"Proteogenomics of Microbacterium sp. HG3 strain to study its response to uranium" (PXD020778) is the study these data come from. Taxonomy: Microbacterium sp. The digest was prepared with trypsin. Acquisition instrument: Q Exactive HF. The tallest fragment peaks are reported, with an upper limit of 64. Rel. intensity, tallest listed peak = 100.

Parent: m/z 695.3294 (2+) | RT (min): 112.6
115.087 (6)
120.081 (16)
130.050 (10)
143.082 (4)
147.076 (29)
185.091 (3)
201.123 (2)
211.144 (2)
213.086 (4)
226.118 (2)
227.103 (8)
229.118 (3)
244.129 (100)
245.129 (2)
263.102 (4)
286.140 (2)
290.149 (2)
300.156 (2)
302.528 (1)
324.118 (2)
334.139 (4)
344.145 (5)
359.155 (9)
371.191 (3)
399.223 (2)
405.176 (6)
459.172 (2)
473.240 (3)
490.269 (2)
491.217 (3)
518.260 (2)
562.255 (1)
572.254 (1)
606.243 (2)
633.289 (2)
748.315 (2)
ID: AAFDLDDLGLDPQ
Certainty: almost certain
Modified residues: none; Theoretical neutral mass: 1388.6460 Da; Explained intensity: 91%; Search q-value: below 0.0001; Source protein: Orotate phosphoribosyltransferase (pyrE, A0A4Y4BE23); Precursor neutral mass: 1388.644 Da; Order taken from the database: L8-L10
Labelled peaks: 147.076 = y1; 244.129 = y2; 359.155 = y3; 143.082 = b2; 290.149 = b3; 405.176 = b4; 518.260 = b5; 633.289 = b6; 748.315 = b7; 130.050 = y1-NH3; 226.118 = y2-H2O; 227.103 = y2-NH3; 115.087 = a2; 490.269 = a5; 185.091 = int DP-CO; 201.123 = int DL-CO; 213.086 = int DP; 229.118 = int DL; 263.102 = int FD; 286.140 = int DLG; 334.139 = int AFD; 344.145 = int DLD; 399.223 = int DLGL; 459.172 = int DLDD; 120.081 = immonium F